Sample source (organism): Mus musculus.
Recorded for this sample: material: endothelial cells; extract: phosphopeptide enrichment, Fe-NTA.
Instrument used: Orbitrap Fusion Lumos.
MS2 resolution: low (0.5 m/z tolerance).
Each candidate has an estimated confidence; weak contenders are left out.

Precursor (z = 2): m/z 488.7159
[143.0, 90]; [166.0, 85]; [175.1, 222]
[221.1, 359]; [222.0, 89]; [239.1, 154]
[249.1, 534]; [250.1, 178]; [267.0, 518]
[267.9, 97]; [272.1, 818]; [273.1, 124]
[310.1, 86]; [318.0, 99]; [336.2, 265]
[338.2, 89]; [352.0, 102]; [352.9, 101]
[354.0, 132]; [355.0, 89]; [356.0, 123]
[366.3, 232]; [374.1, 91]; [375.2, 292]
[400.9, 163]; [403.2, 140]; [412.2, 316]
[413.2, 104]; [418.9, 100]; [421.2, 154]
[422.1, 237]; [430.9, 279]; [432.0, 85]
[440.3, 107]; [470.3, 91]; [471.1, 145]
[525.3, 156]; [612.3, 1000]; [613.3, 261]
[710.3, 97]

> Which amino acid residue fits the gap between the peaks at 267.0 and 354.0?
Between the peaks lies a gap of 87.0, matching serine (S), for which the residue mass is 87.0.

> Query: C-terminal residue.
Arginine, written R.

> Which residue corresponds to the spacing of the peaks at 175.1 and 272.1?
gap=97.0; residue=proline (P); residue mass=97.1

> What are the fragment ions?
y1: 175.1
a2: 239.1
b2-18: 249.1
b2: 267.0
y2: 272.1
b3-18: 336.2
b3: 354.0
y4-98: 412.2
y4-98 13C: 413.2
y3-17: 422.1
y5-98: 525.3
y6-98: 612.3
y6-98 13C: 613.3
y6: 710.3

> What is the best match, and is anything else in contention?
EHSLAS[Phospho]PR
Probability: 99%

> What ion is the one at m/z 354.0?
The peak at m/z 354.0 is assigned to b3, which represents the first 3 residues (EHS), charge 1+.

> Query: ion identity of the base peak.
The ion at m/z 612.3 is y6-98, corresponding to the last 6 residues (SLASPR), charge 1+ after loss of phosphoric acid.